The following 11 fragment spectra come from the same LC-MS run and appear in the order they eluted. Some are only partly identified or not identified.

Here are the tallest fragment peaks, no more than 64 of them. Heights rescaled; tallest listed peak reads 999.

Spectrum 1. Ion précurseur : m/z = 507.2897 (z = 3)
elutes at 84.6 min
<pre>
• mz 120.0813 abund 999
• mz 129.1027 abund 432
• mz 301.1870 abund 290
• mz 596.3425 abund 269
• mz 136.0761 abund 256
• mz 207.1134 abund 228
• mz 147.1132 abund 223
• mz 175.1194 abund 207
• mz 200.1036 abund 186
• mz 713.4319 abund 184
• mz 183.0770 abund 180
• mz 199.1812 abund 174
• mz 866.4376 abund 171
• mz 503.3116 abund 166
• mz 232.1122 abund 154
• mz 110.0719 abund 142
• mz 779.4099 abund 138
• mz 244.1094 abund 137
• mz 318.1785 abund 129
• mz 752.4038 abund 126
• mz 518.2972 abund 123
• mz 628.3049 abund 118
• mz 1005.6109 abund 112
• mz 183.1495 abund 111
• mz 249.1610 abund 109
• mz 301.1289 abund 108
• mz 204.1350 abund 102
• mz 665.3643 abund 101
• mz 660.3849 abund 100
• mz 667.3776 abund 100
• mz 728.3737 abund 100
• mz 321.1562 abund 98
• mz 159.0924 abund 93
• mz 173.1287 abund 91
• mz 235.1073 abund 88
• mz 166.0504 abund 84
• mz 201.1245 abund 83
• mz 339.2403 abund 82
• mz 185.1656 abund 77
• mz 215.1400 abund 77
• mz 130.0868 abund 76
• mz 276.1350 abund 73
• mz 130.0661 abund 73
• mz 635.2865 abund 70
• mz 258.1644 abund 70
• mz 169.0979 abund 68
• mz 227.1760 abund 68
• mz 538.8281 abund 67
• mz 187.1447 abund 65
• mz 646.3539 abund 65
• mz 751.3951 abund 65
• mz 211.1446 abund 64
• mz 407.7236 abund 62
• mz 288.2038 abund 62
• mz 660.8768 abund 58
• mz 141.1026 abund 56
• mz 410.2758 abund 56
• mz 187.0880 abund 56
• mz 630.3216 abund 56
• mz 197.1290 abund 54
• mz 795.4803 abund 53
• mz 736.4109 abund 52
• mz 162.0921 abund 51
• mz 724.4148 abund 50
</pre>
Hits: none found

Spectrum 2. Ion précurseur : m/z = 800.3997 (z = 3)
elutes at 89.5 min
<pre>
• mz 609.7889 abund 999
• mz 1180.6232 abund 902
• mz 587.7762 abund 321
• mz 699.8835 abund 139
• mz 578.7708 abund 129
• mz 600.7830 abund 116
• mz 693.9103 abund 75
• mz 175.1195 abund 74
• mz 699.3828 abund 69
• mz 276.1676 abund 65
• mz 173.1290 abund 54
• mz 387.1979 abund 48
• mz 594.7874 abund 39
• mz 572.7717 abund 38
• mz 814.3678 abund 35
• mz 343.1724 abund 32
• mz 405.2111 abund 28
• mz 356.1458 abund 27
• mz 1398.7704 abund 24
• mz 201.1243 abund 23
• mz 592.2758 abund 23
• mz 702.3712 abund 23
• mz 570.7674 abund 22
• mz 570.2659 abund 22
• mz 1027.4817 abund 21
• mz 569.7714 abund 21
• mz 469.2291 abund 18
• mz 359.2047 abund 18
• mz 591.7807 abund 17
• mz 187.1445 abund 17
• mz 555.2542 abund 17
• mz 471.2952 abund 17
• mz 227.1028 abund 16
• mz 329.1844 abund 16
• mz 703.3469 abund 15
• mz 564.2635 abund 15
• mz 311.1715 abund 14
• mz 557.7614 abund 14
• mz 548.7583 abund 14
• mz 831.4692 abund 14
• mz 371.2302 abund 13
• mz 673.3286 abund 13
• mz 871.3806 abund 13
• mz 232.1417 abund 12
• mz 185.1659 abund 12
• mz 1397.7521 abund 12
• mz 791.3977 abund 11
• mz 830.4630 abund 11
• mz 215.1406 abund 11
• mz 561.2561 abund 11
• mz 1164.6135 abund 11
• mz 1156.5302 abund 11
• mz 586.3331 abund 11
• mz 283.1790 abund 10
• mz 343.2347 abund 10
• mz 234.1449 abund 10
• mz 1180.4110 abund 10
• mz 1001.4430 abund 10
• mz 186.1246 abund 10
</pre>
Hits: no peptide assigned

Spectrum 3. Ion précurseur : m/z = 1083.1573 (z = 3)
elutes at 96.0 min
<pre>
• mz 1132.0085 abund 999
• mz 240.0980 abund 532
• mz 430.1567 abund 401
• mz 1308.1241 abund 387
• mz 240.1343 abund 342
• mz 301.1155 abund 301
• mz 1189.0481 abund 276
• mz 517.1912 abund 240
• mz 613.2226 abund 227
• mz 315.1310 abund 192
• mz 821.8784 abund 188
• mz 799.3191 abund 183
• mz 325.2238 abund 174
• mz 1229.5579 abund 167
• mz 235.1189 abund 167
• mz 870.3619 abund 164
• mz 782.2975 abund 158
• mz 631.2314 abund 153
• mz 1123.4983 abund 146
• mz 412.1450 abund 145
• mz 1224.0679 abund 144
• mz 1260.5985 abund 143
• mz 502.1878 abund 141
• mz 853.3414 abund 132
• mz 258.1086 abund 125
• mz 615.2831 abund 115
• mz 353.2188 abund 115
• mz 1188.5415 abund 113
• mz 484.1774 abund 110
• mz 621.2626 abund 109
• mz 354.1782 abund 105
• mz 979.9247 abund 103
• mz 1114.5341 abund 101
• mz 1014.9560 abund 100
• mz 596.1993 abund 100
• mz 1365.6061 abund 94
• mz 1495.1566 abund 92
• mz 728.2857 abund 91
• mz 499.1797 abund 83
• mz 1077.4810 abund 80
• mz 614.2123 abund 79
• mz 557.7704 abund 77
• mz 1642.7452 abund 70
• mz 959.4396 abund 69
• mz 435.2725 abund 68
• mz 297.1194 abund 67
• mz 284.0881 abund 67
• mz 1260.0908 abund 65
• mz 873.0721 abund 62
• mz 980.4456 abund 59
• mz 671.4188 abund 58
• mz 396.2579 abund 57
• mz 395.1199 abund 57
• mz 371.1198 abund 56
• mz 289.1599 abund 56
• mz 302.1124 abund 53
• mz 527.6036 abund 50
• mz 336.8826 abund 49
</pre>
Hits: not identified

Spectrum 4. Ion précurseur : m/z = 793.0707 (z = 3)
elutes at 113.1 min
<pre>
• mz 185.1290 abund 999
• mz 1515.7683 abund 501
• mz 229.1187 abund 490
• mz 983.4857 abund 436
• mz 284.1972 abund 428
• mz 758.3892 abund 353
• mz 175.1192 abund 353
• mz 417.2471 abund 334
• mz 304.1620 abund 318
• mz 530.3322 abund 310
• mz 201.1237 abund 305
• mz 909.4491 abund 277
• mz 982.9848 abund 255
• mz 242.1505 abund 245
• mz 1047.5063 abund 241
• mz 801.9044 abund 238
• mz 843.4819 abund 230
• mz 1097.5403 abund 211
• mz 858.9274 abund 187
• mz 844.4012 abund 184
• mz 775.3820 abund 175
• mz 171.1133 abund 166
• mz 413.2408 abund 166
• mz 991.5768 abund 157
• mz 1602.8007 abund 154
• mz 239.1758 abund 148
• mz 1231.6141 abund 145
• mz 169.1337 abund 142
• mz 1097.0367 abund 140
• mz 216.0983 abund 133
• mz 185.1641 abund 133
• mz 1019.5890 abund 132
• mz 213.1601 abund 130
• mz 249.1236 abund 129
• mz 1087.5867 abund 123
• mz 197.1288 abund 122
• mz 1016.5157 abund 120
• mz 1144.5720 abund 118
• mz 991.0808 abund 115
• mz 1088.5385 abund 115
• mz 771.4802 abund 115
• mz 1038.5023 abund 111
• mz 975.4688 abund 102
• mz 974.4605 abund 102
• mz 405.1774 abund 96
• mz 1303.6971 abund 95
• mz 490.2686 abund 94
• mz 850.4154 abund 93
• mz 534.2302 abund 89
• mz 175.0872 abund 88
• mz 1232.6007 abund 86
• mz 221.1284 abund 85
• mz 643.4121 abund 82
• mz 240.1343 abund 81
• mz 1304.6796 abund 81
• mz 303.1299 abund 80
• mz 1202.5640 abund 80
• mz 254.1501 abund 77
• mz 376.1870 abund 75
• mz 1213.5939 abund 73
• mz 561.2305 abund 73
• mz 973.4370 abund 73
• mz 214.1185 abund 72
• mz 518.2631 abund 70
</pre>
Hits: no confident match

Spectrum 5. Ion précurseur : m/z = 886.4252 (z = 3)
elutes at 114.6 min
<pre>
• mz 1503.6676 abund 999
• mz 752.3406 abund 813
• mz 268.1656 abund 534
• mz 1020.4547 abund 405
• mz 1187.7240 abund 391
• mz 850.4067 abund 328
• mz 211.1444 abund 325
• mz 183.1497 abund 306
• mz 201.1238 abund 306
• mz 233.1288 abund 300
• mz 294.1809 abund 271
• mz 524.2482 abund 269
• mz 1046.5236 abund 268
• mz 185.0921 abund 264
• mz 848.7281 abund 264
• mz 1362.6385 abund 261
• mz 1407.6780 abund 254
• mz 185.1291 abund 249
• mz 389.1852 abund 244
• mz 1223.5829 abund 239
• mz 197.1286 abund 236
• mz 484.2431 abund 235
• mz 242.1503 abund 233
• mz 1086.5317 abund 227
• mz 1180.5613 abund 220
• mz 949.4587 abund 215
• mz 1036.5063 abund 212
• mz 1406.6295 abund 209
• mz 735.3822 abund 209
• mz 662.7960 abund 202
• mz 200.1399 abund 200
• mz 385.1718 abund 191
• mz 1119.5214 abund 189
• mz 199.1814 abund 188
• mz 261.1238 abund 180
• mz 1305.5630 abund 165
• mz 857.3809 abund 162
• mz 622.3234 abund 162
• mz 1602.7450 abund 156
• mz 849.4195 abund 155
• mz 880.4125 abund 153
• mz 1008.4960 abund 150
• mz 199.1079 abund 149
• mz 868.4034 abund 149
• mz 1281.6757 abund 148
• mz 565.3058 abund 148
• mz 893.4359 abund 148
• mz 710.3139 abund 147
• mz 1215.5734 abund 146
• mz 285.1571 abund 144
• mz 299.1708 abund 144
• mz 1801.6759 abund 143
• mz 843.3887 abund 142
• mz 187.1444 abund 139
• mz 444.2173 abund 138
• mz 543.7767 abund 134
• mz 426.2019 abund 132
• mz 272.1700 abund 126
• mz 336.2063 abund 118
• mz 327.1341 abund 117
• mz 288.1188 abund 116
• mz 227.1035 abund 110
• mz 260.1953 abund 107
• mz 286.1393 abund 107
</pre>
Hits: no reliable match

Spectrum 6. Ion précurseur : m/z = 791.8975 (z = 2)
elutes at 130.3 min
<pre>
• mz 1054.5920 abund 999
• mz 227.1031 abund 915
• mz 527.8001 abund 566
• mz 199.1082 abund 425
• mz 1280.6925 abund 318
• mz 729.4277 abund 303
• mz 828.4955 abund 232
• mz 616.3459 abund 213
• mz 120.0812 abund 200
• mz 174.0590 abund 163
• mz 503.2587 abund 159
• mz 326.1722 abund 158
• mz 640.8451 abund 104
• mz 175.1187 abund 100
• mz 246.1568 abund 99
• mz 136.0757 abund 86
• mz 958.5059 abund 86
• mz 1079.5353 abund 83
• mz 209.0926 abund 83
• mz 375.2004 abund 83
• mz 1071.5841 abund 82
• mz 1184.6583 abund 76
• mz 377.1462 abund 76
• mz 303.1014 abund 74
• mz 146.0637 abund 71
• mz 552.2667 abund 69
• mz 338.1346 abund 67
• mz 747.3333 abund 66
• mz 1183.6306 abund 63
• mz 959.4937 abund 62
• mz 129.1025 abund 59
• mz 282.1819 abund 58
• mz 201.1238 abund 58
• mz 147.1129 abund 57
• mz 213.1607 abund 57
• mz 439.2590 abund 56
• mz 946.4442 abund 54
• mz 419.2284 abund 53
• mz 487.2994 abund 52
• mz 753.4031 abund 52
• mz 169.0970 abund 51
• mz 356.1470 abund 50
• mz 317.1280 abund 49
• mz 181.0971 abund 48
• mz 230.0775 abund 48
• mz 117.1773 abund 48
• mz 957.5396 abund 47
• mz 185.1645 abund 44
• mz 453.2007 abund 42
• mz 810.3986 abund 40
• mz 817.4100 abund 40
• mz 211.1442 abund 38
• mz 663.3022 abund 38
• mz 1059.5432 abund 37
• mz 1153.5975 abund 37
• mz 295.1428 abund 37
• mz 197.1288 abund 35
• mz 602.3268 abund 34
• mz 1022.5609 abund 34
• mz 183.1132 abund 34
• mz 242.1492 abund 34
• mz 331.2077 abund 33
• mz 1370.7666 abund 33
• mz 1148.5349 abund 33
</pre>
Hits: unidentified

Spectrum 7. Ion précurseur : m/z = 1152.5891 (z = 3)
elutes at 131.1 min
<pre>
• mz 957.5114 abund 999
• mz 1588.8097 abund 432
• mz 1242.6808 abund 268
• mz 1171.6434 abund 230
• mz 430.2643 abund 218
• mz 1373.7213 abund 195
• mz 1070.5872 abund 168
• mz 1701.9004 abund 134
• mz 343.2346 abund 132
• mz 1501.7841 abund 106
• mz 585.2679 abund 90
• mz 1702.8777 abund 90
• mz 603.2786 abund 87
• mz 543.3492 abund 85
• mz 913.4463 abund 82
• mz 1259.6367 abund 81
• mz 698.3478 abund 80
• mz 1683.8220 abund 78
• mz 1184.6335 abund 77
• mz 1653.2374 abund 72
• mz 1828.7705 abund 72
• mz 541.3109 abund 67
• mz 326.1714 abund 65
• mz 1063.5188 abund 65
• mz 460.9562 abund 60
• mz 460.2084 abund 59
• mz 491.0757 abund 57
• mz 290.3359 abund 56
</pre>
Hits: no confident match

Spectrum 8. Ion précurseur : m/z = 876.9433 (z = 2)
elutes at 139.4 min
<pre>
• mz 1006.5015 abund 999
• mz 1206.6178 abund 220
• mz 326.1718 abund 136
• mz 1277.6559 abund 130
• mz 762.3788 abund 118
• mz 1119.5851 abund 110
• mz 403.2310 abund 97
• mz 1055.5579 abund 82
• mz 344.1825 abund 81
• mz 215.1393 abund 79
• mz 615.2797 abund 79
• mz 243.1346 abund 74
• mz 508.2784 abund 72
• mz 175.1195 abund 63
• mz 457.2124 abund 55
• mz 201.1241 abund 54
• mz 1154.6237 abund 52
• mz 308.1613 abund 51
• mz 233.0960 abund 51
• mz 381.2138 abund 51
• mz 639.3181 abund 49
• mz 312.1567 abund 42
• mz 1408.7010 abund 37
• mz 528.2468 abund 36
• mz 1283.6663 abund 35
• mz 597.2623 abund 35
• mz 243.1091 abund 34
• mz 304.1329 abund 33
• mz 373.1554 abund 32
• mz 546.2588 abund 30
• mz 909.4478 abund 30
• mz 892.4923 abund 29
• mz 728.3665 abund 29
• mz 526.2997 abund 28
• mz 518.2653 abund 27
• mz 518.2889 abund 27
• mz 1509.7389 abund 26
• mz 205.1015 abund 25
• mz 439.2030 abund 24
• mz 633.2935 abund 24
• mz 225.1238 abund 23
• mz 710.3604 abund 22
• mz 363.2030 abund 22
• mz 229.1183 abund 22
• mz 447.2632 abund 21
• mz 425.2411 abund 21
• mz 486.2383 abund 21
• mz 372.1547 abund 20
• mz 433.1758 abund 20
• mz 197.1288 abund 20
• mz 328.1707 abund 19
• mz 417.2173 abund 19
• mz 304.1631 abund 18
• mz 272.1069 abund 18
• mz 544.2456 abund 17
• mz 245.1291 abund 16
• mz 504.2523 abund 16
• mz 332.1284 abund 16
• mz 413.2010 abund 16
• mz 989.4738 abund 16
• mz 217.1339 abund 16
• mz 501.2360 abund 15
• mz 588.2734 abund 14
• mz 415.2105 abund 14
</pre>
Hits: none found

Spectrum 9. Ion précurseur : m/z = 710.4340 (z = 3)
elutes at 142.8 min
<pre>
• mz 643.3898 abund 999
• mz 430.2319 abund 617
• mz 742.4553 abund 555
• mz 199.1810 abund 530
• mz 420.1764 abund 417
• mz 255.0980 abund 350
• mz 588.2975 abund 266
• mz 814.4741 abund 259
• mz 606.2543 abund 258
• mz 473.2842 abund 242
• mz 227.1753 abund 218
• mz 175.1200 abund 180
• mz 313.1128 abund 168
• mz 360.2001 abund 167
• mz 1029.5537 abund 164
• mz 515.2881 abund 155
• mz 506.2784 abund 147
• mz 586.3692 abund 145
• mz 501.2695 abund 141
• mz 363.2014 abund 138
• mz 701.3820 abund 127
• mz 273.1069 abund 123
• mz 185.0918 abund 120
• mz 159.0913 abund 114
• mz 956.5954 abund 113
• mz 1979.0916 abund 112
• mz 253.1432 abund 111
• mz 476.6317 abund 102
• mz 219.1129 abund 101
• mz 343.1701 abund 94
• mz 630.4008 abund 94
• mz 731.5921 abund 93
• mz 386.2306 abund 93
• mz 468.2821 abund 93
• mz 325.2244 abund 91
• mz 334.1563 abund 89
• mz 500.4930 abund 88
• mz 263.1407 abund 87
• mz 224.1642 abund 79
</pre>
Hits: not identified

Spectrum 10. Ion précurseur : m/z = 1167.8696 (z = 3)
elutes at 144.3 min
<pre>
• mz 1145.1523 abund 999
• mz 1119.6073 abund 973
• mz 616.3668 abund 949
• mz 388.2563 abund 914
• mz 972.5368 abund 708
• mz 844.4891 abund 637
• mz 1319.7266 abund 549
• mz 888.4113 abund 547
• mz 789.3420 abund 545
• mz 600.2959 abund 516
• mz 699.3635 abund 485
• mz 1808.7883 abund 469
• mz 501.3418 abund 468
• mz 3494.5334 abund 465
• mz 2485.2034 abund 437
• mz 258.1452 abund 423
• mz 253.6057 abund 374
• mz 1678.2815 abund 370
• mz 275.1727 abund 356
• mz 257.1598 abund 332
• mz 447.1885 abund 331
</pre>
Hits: no reliable match

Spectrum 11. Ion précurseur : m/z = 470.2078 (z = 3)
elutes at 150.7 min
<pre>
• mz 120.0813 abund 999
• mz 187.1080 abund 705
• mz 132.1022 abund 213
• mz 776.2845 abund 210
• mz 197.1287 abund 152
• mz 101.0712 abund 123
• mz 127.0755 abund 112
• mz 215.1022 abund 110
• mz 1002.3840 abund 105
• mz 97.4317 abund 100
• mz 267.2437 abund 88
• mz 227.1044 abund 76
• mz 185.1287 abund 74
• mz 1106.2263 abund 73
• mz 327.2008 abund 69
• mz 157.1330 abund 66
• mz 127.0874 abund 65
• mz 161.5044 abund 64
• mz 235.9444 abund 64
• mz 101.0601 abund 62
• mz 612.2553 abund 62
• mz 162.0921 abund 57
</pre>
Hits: no confident match

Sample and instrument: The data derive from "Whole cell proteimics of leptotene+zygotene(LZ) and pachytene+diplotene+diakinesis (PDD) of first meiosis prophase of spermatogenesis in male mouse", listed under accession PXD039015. Species sampled: Mus musculus. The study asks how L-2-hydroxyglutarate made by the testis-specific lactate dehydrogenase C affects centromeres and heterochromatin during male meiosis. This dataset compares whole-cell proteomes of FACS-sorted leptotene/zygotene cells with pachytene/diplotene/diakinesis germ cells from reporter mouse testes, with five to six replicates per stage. Proteins were subjected to digestion with trypsin. Instrument used: Q Exactive Plus. Fragmentation used: HCD.